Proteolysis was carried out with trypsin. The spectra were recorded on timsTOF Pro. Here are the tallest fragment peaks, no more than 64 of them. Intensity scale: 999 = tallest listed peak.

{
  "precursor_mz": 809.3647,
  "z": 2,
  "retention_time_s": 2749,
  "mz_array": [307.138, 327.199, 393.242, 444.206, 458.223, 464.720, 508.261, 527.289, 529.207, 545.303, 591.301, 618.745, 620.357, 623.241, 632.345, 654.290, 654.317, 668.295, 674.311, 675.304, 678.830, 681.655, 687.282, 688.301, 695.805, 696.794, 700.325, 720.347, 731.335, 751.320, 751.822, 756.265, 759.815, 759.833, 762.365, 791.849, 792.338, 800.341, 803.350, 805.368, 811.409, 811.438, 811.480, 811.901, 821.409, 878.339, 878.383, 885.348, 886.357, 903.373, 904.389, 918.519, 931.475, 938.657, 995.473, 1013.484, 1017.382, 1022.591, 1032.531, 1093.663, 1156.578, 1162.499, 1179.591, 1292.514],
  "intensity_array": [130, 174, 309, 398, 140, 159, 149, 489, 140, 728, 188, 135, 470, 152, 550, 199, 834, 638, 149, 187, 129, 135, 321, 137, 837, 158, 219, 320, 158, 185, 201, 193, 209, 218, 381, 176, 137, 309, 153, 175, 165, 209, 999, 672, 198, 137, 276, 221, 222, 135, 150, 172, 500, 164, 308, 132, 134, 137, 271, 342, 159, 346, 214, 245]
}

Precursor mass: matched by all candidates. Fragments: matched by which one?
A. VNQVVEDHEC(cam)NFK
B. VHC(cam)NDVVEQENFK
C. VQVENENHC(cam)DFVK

Answer: C, VQVENENHC(cam)DFVK.

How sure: 0.98
Ion assignments:
695.81 → y11++
668.30 → y5
1162.50 → y9
687.28 → y11-NH3++
393.24 → y3
759.83 → y12++
751.82 → y12-NH3++ iso1
751.32 → y12-NH3++
805.37 → y6
327.20 → b3